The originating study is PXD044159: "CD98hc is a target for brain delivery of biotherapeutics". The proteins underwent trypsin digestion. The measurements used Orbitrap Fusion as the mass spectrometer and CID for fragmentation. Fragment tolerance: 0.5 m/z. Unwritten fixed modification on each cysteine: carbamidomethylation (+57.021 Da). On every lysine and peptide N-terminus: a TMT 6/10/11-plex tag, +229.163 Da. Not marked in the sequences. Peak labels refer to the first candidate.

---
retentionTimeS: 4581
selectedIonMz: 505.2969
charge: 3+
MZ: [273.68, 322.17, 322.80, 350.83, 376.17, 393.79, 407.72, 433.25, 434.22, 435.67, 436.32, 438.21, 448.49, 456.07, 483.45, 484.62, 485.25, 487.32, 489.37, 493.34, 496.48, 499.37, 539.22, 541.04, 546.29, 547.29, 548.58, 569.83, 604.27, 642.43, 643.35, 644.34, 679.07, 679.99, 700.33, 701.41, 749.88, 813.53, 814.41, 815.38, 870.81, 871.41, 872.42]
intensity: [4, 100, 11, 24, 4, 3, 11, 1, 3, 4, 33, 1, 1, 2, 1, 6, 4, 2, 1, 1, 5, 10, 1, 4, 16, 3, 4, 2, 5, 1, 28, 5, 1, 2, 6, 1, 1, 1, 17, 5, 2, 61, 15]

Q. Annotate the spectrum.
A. 273.68: y3 2+, 322.17: y4 2+, 350.83: y5 2+, 376.17: y1, 407.72: b6 2+ or y6 2+, 434.22: b2, 436.32: b7 2+, 499.37: prec-H2O 3+, 546.29: y3, 547.29: b3, 569.83: b10 2+, 604.27: b4, 643.35: y4, 644.34: y4 isotope, 700.33: y5, 814.41: b6, 815.38: b6 isotope, 871.41: b7, 872.42: b7 isotope

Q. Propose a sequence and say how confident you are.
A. GFP(ox)GPLGPP(ox)GK
Confidence: 90%